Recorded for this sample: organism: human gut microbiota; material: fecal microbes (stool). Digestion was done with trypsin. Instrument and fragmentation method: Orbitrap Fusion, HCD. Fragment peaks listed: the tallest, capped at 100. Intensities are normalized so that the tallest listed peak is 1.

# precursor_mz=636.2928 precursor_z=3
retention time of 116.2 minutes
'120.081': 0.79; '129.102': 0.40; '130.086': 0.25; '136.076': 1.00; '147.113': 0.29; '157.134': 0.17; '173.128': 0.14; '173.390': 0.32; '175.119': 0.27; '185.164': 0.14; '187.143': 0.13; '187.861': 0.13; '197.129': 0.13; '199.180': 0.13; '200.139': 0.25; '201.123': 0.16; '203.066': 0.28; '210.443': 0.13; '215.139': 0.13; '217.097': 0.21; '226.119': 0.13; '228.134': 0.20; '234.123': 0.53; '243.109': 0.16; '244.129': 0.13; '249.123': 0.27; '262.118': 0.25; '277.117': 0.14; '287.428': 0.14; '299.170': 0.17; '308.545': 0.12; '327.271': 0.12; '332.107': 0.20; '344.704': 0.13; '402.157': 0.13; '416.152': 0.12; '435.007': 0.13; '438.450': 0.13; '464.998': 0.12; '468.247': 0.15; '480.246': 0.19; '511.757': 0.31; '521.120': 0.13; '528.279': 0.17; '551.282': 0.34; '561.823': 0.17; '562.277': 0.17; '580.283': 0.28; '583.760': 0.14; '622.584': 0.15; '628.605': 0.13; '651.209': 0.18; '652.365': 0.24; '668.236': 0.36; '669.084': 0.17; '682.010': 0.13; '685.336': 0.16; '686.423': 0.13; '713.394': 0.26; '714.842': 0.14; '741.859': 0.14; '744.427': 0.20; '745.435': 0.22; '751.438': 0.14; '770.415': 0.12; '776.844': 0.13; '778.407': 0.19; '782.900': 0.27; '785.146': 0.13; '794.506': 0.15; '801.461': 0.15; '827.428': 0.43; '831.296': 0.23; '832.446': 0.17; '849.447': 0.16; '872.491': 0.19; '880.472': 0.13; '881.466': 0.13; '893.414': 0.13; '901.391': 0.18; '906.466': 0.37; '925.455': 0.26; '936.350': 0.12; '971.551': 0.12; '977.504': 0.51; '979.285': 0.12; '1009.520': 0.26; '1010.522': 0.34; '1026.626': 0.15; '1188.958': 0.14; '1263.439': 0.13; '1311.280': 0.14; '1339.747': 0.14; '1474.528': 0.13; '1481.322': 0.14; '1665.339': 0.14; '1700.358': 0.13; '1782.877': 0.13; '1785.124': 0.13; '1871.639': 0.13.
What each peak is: 147.113 = y1 | 480.246 = y4 | 551.282 = y5 | 778.407 = y7 | 849.447 = y8 | 906.466 = y9 | 977.504 = y10 | 668.236 = b6 | 831.296 = b7 | 129.102 = y1-H2O | 130.086 = y1-NH3 | 651.209 = b6-NH3 | 228.134 = int. VAG | 243.109 = int. GAN | 299.170 = int. ANI | 120.081 = Imm-F | 136.076 = Imm-Y
Likeliest peptide: YGM(+15.99)EGNYVAGANIAGFEK
Probability: 99%
Other candidates: -
PTMs: oxidation on M3 | Formula: C84H123N21O28S | Calculated monoisotopic mass: 1905.8567 Da | Precursor error: -0.1 ppm | Bond coverage: 9 of 17 | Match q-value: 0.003 | Observed mass: 1905.857 Da | Order not fixed by the main ion series: Y1-N6, N12-I13, G15-E17